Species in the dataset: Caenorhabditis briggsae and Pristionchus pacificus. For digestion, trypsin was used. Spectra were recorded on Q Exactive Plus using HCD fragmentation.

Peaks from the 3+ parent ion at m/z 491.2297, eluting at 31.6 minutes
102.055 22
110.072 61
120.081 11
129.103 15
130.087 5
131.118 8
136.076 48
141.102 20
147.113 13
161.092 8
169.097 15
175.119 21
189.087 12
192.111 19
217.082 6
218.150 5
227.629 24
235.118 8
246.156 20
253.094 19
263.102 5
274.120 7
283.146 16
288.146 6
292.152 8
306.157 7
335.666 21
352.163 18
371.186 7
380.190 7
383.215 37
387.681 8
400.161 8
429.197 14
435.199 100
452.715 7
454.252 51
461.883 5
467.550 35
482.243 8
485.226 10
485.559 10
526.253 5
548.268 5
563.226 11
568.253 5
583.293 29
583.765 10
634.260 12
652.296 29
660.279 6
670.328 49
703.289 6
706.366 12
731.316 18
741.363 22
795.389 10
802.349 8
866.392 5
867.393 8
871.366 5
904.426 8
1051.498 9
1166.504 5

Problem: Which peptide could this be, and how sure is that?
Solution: APHDFYASEAHAR, probability 0.99

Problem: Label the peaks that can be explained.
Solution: 175.12 y1, 246.16 y2, 383.22 y3, 192.11 y3^2, 454.25 y4, 227.63 y4^2, 583.29 y5, 292.15 y5^2, 670.33 y6, 335.67 y6^2, 741.36 y7, 371.19 y7^2, 904.43 y8, 452.72 y8^2, 1051.50 y9, 526.25 y9^2, 583.77 y10^2, 652.30 y11^2, 435.20 y11^3, 467.55 y12^3, 169.10 b2, 306.16 b3, 568.25 b5, 731.32 b6, 802.35 b7, 283.15 y5-H2O^2, 288.15 b3-H2O, 871.37 b8-H2O, 141.10 a2, 485.23 precursor-H2O^3, 485.56 precursor-NH3^3, 189.09 int. SE-CO, 217.08 int. SE, 235.12 int. PH, 253.09 int. HD, 263.10 int. DF, 400.16 int. HDF, 563.23 int. HDFY, 660.28 int. PHDFY, 102.06 imm(E), 110.07 imm(H), 120.08 imm(F), 136.08 imm(Y)